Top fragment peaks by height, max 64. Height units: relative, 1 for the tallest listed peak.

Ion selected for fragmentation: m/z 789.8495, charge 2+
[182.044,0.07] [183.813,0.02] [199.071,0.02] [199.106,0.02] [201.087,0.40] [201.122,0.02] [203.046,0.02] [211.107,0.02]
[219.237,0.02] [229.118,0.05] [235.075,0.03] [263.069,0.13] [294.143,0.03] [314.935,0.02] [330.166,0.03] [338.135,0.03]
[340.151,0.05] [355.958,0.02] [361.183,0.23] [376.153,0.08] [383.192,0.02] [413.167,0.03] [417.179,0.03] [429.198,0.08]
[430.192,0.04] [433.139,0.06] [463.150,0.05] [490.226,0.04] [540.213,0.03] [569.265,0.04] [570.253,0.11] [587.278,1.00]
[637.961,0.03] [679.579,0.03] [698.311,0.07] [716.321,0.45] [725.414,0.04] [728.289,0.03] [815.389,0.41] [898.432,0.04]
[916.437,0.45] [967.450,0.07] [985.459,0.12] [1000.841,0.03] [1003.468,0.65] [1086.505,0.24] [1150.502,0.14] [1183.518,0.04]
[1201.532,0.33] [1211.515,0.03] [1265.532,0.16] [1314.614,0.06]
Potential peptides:
1. AEIDM[+15.9949]STVEPEGER (firm)
Mods: oxidation on M5 | Chemical formula: C63H103N17O28S | Monoisotopic mass: 1577.6879 Da | Protein's organism: Chlorobaculum tepidum | Neutral mass: 1577.684 Da
Fragment annotation: 201.087 -> b2; 201.122 -> int TV; 229.118 -> int ID; 235.075 -> int M[+15.9949]S; 263.069 -> int DM[+15.9949]; 330.166 -> int TVE; 361.183 -> y3; 376.153 -> int IDM[+15.9949]; 413.167 -> int EPEG; 429.198 -> b4; 490.226 -> y4; 569.265 -> y5-H2O; 570.253 -> y5-NH3; 587.278 -> y5; 698.311 -> y6-H2O; 716.321 -> y6; 815.389 -> y7; 898.432 -> y8-H2O; 916.437 -> y8; 985.459 -> y9-H2O; 1003.468 -> y9; 1086.505 -> y10-CH4SO; 1150.502 -> y10; 1201.532 -> y11-CH4SO; 1265.532 -> y11; 1314.614 -> y12-CH4SO

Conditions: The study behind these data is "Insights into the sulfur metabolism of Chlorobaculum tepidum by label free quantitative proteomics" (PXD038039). Sample: Chlorobaculum tepidum TLS. Recorded for this sample: material: whole cell lysate; time: 20 hours post incubation. Protease used: trypsin. These are HCD spectra.